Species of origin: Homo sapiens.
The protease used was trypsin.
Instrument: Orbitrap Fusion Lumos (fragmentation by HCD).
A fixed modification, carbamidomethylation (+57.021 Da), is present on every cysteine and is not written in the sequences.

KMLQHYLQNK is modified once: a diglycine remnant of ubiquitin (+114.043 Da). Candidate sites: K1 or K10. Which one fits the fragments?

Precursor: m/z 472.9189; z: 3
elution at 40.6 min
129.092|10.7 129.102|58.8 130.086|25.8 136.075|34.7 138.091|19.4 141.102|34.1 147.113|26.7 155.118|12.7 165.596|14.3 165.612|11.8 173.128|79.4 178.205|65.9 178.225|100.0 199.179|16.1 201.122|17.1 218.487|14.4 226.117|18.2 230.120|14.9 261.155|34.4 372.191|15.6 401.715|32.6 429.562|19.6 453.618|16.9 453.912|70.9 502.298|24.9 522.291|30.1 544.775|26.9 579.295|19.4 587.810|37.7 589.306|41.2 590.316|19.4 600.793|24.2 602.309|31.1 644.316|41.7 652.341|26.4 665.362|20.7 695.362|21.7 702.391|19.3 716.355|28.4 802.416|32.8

Ion(s) y6 2+ at 401.715, y9 2+ at 587.810 and y6 at 802.416: match for K1, no match for K10. It is on K1, making the peptide K[GG]MLQHYLQNK.

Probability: 99%
Annotated peaks: 129.102 = y1-H2O, 130.086 = y1-NH3, 136.075 = imm Y, 147.113 = y1, 261.155 = y2, 372.191 = y3-NH3, 401.715 = y6 2+, 502.298 = y4, 522.291 = y8 2+, 579.295 = y9-NH3 2+, 587.810 = y9 2+, 665.362 = y5, 802.416 = y6